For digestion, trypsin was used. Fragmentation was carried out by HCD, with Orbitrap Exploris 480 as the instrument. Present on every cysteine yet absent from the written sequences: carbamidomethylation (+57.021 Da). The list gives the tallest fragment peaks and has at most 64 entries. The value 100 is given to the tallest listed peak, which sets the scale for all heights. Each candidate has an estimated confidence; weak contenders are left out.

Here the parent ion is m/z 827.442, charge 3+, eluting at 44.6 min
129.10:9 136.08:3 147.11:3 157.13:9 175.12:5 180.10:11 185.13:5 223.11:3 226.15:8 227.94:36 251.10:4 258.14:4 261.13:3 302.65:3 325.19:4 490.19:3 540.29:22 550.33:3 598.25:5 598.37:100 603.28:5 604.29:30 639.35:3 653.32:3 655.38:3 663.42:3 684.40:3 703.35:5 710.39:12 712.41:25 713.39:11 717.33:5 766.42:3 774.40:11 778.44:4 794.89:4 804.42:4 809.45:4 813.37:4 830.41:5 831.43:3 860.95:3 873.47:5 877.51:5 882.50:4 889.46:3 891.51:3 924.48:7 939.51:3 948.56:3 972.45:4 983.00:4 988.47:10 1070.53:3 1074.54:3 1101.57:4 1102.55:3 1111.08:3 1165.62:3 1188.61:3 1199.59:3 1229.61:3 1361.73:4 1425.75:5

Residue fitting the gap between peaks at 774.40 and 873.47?
Observed difference: 99.07. Matching residue: valine (V). Residue mass: 99.07.

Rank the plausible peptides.
#1 LM[Oxidation]DNLNLPKPVQIDVAVPANM[Oxidation]R (prob. 0.99)

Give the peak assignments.
175.12: y1, 261.13: b2, 302.65: y5²⁺, 325.19: internal NLP, 490.19: b4, 540.29: y5-CH4SO, 550.33: internal PKPVQ, 603.28: b5, 604.29: y5, 639.35: y6-CH4SO, 653.32: b6-CH4SO, 663.42: internal PKPVQI, 703.35: y6, 710.39: y7-CH4SO, 713.39: y13²⁺, 717.33: b6, 774.40: y7, 804.42: b14²⁺, 813.37: b7-NH3, 830.41: b7, 873.47: y8, 882.50: y16²⁺, 939.51: y17²⁺, 988.47: y9, 1101.57: y10, 1229.61: y11, 1361.73: b12-H2O, 1425.75: y13

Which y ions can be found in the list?
y1, y5, y6, y7, y8, y9, y10, y11, y13, y16 and y17.

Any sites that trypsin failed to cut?
None present.

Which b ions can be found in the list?
b2, b4, b5, b6, b7 and b14.